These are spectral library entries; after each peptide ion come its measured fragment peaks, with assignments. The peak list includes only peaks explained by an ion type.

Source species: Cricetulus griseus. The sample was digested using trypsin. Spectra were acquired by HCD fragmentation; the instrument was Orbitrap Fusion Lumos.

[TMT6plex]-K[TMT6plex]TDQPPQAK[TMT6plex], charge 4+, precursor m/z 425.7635
    ion 195.113: 17 [int. PP]
    ion 226.119: 16 [int. QP]
    ion 230.170: 116 [intact tag]
    ion 294.218: 28 [b1^2+]
    ion 328.203: 19 [y4-NH3^2+]
    ion 335.737: 14 [b2-H2O^2+]
    ion 336.716: 18 [y4^2+]
    ion 344.742: 30 [b2^2+]
    ion 376.276: 126 [y1]
    ion 393.250: 14 [b3-H2O^2+]
    ion 402.255: 1000 [b3^2+]
    ion 447.313: 220 [y2]
    ion 457.771: 115 [b4-NH3^2+]
    ion 466.284: 398 [b4^2+]
    ion 558.345: 119 [y3-NH3]
    ion 575.371: 63 [y3]
    ion 672.424: 57 [y4]
    ion 803.503: 14 [b3]
Estimated confidence: 99%

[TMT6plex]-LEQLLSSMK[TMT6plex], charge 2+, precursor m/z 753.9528
    ion 230.170: 1000 [intact tag]
    ion 258.108: 45 [int. EQ]
    ion 315.259: 260 [a1]
    ion 343.254: 303 [b1]
    ion 371.192: 29 [int. EQL]
    ion 376.276: 288 [y1]
    ion 444.301: 128 [a2]
    ion 472.296: 527 [b2]
    ion 507.316: 160 [y2]
    ion 572.361: 146 [a3]
    ion 594.348: 234 [y3]
    ion 600.355: 609 [b3]
    ion 681.380: 531 [y4]
    ion 685.444: 177 [a4]
    ion 713.439: 491 [b4]
    ion 744.948: 53 [precursor-H2O^2+]
    ion 745.435: 54 [precursor-NH3^2+]
    ion 794.464: 385 [y5]
    ion 798.528: 59 [a5]
    ion 826.523: 357 [b5]
    ion 885.562: 48 [a6]
    ion 895.546: 34 [b6-H2O]
    ion 907.548: 266 [y6]
    ion 913.554: 146 [b6]
    ion 982.574: 124 [b7-H2O]
    ion 1000.587: 147 [b7]
    ion 1018.583: 67 [y7-NH3]
    ion 1035.607: 136 [y7]
    ion 1113.615: 61 [b8-H2O]
    ion 1131.629: 50 [b8]
    ion 1146.634: 42 [y8-H2O]
    ion 1164.648: 188 [y8]
Estimated confidence: 99%

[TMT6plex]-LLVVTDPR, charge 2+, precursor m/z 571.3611
    ion 158.093: 19 [y1-NH3]
    ion 175.119: 229 [y1]
    ion 230.171: 144 [intact tag]
    ion 254.161: 37 [y2-H2O]
    ion 255.145: 88 [y2-NH3]
    ion 272.172: 1000 [y2]
    ion 315.260: 77 [a1]
    ion 343.255: 188 [b1]
    ion 428.343: 31 [a2]
    ion 456.338: 256 [b2]
    ion 527.413: 34 [a3]
    ion 555.407: 214 [b3]
    ion 626.481: 12 [a4]
    ion 654.476: 86 [b4]
    ion 737.513: 12 [b5-H2O]
    ion 755.523: 33 [b5]
    ion 852.540: 23 [b6-H2O]
    ion 870.550: 224 [b6]
Estimated confidence: 99%

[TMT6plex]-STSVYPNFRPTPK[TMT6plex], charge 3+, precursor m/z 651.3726
    ion 120.081: 102 [imm F]
    ion 136.076: 149 [imm Y]
    ion 230.170: 1000 [intact tag]
    ion 317.203: 94 [b1]
    ion 376.277: 277 [y1]
    ion 473.329: 526 [y2]
    ion 505.283: 214 [b3]
    ion 576.356: 97 [a4]
    ion 586.340: 69 [b4-H2O]
    ion 593.352: 62 [y8^2+]
    ion 604.351: 424 [b4]
    ion 641.343: 99 [b9^2+]
    ion 671.429: 345 [y4]
    ion 674.884: 70 [y9^2+]
    ion 739.418: 82 [a5]
    ion 767.414: 450 [b5]
    ion 767.933: 81 [y11^2+]
    ion 810.503: 66 [y5-NH3]
    ion 818.456: 71 [y12^2+]
    ion 978.509: 95 [b7]
    ion 1168.669: 69 [y8-NH3]
    ion 1185.693: 228 [y8]
    ion 1348.758: 111 [y9]
Estimated confidence: 99%